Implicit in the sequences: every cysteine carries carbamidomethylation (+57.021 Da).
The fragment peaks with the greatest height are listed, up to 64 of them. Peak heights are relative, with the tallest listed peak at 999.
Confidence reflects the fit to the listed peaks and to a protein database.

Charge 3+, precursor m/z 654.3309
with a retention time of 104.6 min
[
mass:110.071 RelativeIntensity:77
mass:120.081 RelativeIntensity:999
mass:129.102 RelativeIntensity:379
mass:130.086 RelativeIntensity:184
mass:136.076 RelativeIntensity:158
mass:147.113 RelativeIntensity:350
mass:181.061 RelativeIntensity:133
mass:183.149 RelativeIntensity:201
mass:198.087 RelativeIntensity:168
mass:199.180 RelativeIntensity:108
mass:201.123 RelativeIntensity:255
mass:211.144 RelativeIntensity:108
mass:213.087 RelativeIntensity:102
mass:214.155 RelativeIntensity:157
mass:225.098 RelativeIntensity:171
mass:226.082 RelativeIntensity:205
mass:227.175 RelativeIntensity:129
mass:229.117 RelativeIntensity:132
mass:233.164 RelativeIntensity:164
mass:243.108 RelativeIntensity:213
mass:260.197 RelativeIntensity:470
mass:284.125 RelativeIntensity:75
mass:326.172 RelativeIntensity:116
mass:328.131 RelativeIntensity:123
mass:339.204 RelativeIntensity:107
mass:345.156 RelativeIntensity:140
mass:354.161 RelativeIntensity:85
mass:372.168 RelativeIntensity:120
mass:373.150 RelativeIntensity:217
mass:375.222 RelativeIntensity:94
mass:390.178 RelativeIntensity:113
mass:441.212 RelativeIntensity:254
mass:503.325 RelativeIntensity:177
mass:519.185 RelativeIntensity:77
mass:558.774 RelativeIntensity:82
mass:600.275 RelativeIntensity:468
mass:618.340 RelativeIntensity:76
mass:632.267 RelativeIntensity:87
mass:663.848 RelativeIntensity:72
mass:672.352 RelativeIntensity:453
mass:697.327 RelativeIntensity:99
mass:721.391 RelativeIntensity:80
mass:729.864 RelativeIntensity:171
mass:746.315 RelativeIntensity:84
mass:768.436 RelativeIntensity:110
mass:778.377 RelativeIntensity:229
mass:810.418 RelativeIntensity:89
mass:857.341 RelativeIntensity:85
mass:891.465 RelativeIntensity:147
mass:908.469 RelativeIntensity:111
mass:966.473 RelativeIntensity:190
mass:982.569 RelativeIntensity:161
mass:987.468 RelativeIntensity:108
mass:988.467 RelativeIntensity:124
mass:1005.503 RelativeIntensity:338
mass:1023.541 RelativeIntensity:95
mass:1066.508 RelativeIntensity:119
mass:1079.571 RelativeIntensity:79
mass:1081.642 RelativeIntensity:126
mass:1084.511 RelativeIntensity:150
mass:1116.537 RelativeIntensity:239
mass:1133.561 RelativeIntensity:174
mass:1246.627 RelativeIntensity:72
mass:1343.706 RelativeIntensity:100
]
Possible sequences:
  QNFIDPLQNLCDKDLK, probability 0.99
Calculated mass: 1959.9724 Da
Mass error: -0.8 ppm
Backbone bonds with an ion: 14 of 15
Source protein: Endophilin-A2 (Sh3gl1, Q62419)
Position in protein: 137-152
Organism: Mus musculus
Order not fixed by the main ion series: Q1-N2
Identified fragments:
147.113,y1
260.197,y2
375.222,y3
503.325,y4
618.340,y5
778.377,y6
891.465,y7
1005.503,y8
1133.561,y9
1246.627,y10
1343.706,y11
672.352,y11++
729.864,y12++
243.108,b2
390.178,b3
129.102,y1-H2O
130.086,y1-NH3
988.467,y8-NH3
1116.537,y9-NH3
558.774,y9-NH3++
663.848,y11-NH3++
225.098,b2-H2O
226.082,b2-NH3
372.168,b3-H2O
373.150,b3-NH3
600.275,b5-H2O
697.327,b6-H2O
810.418,b7-H2O
183.149,int PL-CO
201.123,int ID-CO
211.144,int PL
213.087,int DP
229.117,int ID
326.172,int IDP
339.204,int PLQ
519.185,int CDKD
120.081,imm F

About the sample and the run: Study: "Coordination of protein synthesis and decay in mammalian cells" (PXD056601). Sampled organism(s): Mus musculus. The digestion used trypsin. Instrument: Orbitrap Exploris 480; fragmentation: HCD.